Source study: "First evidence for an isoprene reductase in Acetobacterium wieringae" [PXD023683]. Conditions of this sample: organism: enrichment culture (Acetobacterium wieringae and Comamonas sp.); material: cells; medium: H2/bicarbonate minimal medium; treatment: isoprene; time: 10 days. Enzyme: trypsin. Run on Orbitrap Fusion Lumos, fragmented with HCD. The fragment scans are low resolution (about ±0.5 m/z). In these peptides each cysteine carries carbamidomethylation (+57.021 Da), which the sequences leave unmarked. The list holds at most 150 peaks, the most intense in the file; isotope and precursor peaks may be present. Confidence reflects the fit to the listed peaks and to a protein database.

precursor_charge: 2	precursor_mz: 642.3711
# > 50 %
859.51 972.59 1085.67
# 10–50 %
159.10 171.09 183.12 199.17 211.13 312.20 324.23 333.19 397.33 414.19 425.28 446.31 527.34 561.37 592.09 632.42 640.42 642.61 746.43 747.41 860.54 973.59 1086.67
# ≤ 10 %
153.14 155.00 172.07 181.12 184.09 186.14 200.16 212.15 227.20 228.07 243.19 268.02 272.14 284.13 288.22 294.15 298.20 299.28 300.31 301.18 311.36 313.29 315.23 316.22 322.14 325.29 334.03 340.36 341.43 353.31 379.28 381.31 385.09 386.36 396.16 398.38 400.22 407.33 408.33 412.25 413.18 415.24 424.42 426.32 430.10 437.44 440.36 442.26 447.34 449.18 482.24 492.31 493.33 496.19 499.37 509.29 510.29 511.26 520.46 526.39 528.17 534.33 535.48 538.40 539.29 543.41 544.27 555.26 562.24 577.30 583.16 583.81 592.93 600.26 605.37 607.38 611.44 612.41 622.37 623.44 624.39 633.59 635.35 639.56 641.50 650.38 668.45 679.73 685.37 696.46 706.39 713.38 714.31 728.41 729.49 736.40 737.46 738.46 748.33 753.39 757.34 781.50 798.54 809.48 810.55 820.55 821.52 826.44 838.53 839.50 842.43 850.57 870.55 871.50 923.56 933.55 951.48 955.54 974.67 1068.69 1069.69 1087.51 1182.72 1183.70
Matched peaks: y2 at 333.19 | y3 at 446.31 | y4 at 561.37 | y5 at 632.42 | y6 at 746.43 | y7 at 859.51 | y8 at 972.59 | y9 at 1085.67 | y10 at 1182.72 | y10(2+) at 592.09 | b2 at 199.17 | b3 at 312.20 | b4 at 425.28 | b5 at 538.40 | b8 at 838.53 | y2-18 at 315.23 | y2-17 at 316.22 | y7-17 at 842.43 | y8-17 at 955.54 | b3-18 at 294.15 | b4-18 at 407.33 | b5-18 at 520.46 | b6-17 at 635.35 | b7-17 at 706.39 | b9-18 at 933.55 | a2 at 171.09 | a4 at 397.33 | W immonium at 159.10 | b4 M+1 at 426.32 | y3 M+1 at 447.34 | b5 M+1 at 539.29 | y4 M+1 at 562.24 | y6 M+1 at 747.41 | b8 M+1 at 839.50 | y7 M+1 at 860.54 | y8 M+1 at 973.59 | y9 M+1 at 1086.67 | y10 M+1 at 1183.70
Leading candidate: TPIILNADLWK
Conf.: very high, 99%
Alternative assignments: nothing close
Modified residues: none; Formula: C61H98N14O16; Calculated monoisotopic mass: 1282.7285 Da; Intensity explained: 65%; Cleavages seen: 9 of 10; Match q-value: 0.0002